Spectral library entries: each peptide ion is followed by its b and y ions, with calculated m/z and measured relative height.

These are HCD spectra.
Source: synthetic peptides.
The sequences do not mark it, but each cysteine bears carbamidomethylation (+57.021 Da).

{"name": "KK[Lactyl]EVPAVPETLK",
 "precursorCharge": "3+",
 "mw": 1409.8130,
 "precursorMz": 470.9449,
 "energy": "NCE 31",
 "peak_list": [[130.602, 1, "y2^2"], [147.113, 23, "y1"], [165.113, 3, "b2^2"], [260.197, 11, "y2"], [294.174, 28, "y5^2"], [327.695, 7, "b5^2"], [329.218, 4, "b2"], [361.245, 7, "y3"], [412.747, 2, "b7^2"], [427.753, 2, "y8^2"], [458.261, 10, "b3"], [490.287, 4, "y4"], [557.329, 30, "b4"], [576.319, 5, "b10^2"], [587.340, 100, "y5"], [686.408, 5, "y6"], [725.419, 60, "b6"], [824.488, 5, "b7"], [854.498, 3, "y8"]]}

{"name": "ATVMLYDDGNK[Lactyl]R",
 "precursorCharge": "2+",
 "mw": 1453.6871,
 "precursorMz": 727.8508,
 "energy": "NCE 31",
 "peak_list": [[173.092, 38, "b2"], [175.119, 75, "y1"], [272.160, 53, "b3"], [403.201, 14, "b4"], [470.212, 7, "y7^2"], [526.754, 4, "y8^2"], [546.299, 40, "y4"], [661.326, 45, "y5"], [692.332, 3, "y11^2"], [776.353, 50, "y6"], [909.402, 1, "b8"], [939.417, 100, "y7"], [1052.501, 61, "y8"], [1183.541, 28, "y9"], [1282.610, 6, "y10"]]}

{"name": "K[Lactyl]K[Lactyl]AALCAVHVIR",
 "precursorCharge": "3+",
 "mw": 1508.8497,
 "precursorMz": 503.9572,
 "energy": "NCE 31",
 "peak_list": [[175.119, 100, "y1"], [201.123, 39, "b2^2"], [262.669, 10, "y4^2"], [272.160, 14, "b4^2"], [288.203, 27, "y2"], [347.722, 6, "y6^2"], [387.271, 10, "y3"], [401.239, 17, "b2"], [408.718, 3, "b6^2"], [427.737, 2, "y7^2"], [524.330, 17, "y4"], [543.314, 16, "b4"], [623.399, 15, "y5"], [656.398, 12, "b5"], [694.436, 11, "y6"]]}